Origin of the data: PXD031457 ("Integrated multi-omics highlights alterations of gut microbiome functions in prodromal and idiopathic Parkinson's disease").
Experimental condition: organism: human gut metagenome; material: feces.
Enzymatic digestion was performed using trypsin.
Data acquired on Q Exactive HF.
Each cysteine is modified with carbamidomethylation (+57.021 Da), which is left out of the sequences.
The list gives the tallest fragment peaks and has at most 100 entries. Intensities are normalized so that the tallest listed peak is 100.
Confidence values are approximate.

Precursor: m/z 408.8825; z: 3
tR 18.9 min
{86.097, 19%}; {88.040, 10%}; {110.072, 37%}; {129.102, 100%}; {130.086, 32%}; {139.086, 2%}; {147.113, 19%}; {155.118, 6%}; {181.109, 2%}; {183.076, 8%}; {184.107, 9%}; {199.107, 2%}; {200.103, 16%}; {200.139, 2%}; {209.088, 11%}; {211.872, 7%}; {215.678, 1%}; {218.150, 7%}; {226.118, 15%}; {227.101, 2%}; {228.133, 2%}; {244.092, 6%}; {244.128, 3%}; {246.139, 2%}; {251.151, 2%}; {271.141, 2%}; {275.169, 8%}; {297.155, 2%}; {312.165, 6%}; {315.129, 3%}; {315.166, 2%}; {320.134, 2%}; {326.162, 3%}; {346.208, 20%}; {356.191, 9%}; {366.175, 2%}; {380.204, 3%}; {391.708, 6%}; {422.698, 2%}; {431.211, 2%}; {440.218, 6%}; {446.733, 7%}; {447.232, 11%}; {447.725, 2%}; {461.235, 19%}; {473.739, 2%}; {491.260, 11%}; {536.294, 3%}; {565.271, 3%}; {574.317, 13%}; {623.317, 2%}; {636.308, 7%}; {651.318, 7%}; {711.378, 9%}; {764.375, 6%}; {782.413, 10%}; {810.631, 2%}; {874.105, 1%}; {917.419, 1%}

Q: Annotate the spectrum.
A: 147.113 is y(1), 218.150 is y(2), 275.169 is y(3), 346.208 is y(4), 461.235 is y(5), 574.317 is y(6), 711.378 is y(7), 356.191 is y(7) 2+, 782.413 is y(8), 391.708 is y(8) 2+, 491.260 is y(10) 2+, 244.128 is b(2), 315.166 is b(3), 651.318 is b(6), 326.162 is b(6) 2+, 440.218 is b(8) 2+, 129.102 is y(1)-H2O, 130.086 is y(1)-NH3, 200.139 is y(2)-H2O, 446.733 is y(9)-H2O 2+, 447.232 is y(9)-NH3 2+, 226.118 is b(2)-H2O, 227.101 is b(2)-NH3, 297.155 is b(3)-H2O, 431.211 is b(8)-H2O 2+, 88.040 is a(1), 200.103 is internal AQ, 244.092 is internal DAG, 251.151 is internal HI, 271.141 is internal AQA, 315.129 is internal DAGA, 366.175 is internal HID, 86.097 is Imm-L/I, 110.072 is Imm-H

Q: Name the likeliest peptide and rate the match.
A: DKAQAHIDAGAK [0.99]

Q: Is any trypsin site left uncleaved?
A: Missed cleavage count: 1; located after K2.

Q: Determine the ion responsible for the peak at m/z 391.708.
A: The ion y(8) 2+ gives the peak at m/z 391.708; it corresponds to the last 8 residues (AHIDAGAK), charge 2+.

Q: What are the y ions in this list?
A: y1, y2, y3, y4, y5, y6, y7, y8 and y10.